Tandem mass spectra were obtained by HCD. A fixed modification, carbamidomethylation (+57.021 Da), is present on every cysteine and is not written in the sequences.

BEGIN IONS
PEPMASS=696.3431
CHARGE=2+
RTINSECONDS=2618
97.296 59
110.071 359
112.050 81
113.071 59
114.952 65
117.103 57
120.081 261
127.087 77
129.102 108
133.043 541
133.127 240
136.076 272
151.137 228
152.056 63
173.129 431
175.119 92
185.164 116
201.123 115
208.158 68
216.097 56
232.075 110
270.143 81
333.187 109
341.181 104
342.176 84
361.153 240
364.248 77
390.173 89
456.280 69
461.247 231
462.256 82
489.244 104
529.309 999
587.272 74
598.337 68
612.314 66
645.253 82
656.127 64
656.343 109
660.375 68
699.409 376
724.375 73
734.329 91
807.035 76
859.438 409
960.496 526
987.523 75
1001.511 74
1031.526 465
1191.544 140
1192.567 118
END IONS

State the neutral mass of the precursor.
Applying (m/z − 1.00728) × 2 yields 1390.672 Da.

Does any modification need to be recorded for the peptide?
No, none to report.

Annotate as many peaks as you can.
y1 at 175.119, y3 at 333.187, y5 at 529.309, y7 at 699.409, y8 at 859.438, y9 at 960.496, y10 at 1031.526, y11 at 1191.544, b2 at 201.123, b3 at 361.153, y11-H2O²⁺ at 587.272, a2 at 173.129, int(CA) at 232.075, C(cam) immonium at 133.043

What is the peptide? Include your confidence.
SLCATCGLPVTGR, confident, 99%